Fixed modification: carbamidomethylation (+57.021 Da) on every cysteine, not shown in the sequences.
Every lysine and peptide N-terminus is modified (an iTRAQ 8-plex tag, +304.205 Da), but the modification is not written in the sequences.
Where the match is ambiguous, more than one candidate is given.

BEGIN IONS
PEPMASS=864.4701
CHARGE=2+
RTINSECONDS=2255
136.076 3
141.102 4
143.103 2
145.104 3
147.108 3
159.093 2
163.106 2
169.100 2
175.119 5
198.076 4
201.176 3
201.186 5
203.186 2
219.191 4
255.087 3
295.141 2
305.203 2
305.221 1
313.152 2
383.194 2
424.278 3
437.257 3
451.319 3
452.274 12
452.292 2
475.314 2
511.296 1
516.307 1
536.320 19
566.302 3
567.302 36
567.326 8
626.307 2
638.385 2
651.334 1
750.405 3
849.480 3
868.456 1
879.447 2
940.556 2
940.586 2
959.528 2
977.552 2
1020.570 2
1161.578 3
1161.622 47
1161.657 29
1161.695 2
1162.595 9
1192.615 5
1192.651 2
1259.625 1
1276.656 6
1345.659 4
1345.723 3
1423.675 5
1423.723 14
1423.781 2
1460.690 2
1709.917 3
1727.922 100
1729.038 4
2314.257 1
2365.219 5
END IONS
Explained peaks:
  136.076 imm(Y)
  175.119 y1
  295.141 internal-PSQ-H2O
  313.152 internal-PSQ
  424.278 a1
  437.257 y3
  452.274 b1
  536.320 y4
  567.302 b2
  651.334 y5
  750.405 y6
  849.480 y7
  879.447 b5
  959.528 y8-H2O
  977.552 y8
  1161.622 y10
  1192.615 b8
  1259.625 y11-NH3
  1276.656 y11
  1727.922 parent
Top hit: FDPSQVVDVYVR 0.99
Molecular formula: C72[13C]7H122N19[15N]O23
Calculated mass: 1726.9197 Da
Intensity explained: 62%
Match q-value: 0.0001
Precursor neutral mass: 1726.926 Da

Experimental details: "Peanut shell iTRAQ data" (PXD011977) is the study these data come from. The sample analysed here came from Arachis hypogaea. Protease used: trypsin. MS instrument: TripleTOF 5600.